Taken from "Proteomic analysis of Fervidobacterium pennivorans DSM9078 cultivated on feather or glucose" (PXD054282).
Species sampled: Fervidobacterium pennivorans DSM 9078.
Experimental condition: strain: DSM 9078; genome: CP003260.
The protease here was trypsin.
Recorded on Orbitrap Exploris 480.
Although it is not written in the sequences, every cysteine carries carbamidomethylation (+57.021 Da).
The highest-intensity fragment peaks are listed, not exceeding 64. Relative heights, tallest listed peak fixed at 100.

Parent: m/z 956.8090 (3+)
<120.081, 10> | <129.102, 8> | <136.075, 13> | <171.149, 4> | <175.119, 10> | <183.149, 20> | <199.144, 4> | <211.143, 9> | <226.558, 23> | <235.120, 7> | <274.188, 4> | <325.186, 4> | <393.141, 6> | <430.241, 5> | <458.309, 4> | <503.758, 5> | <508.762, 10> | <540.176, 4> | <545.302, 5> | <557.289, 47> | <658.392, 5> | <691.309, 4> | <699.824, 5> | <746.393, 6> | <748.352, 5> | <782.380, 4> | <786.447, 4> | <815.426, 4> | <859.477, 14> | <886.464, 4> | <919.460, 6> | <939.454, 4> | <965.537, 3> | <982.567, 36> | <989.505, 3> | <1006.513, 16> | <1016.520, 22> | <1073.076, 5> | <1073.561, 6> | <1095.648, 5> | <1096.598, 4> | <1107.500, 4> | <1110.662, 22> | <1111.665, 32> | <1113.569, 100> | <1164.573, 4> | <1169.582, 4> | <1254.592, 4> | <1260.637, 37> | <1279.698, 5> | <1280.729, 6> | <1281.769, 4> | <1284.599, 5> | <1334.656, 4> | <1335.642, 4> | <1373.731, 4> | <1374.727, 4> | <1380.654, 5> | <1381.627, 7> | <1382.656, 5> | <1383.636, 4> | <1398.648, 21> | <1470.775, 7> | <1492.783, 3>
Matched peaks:
y1	175.119
y4	458.309
y6	658.392
y8	919.460
y9	1016.520
y9²⁺	508.762
y10	1113.569
y10²⁺	557.289
y11	1260.637
y12	1373.731
y13	1470.775
b2	235.120
b7	746.393
b8	859.477
b8²⁺	430.241
b9	1006.513
b9²⁺	503.758
b10	1169.582
b11	1284.599
b12	1398.648
b12²⁺	699.824
b13²⁺	748.352
b12-NH3	1381.627
b12-NH3²⁺	691.309
internal PI-CO	183.149
internal PI	211.143
internal PIN	325.186
internal YDN	393.141
internal M(+15.99)YDN	540.176
F immonium	120.081
Y immonium	136.075
y12 M+1	1374.727
Putative peptide: HPINLGNIM(+15.99)YDNPIFPPCTAEAVLR
Est. probability: 0.99
Precursor error: -1.6 ppm; Backbone bonds with an ion: 15 of 24; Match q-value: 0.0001; Protein: Bifunctional protein FolD (folD, H9UE70); Position in protein: 114-138; Protein's organism: Fervidobacterium pennivorans; Precursor neutral mass: 2867.405 Da